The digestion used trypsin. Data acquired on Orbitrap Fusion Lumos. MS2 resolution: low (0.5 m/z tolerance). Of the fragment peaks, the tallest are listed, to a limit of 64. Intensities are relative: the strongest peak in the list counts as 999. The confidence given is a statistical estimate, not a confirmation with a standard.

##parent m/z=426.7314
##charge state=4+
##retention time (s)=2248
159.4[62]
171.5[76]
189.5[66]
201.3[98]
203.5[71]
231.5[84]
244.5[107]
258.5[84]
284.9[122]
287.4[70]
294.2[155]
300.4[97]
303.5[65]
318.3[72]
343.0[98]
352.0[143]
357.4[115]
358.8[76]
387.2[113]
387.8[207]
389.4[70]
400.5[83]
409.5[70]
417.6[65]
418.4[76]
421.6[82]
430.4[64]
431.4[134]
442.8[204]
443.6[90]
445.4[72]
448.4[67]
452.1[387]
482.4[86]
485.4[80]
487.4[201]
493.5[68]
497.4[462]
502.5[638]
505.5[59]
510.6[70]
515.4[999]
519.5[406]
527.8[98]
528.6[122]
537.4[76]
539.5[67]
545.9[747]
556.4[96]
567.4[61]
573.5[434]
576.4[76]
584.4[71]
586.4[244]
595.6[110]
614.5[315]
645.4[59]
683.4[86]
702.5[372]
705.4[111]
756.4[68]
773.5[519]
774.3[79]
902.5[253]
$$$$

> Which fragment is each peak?
258.5: b5 2+
287.4: y5 2+
303.5: y2
357.4: b3
400.5: a4
431.4: y3
452.1: y8 2+
485.4: y4-NH3
487.4: a5
497.4: b5-H2O
502.5: y4 or y9 2+
515.4: b5
545.9: y10 2+
556.4: y5-NH3
573.5: y5
586.4: y11-H2O 2+ or a6
595.6: y11 2+
614.5: b6
683.4: b7-H2O
702.5: y6
773.5: y7
774.3: y7 13C
902.5: y8

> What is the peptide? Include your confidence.
SRLASVSTEAEAAQRK (0.99)

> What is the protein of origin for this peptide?
Microtubule-associated protein (MAP2, A0A6J0SJ26), residues 878 to 893.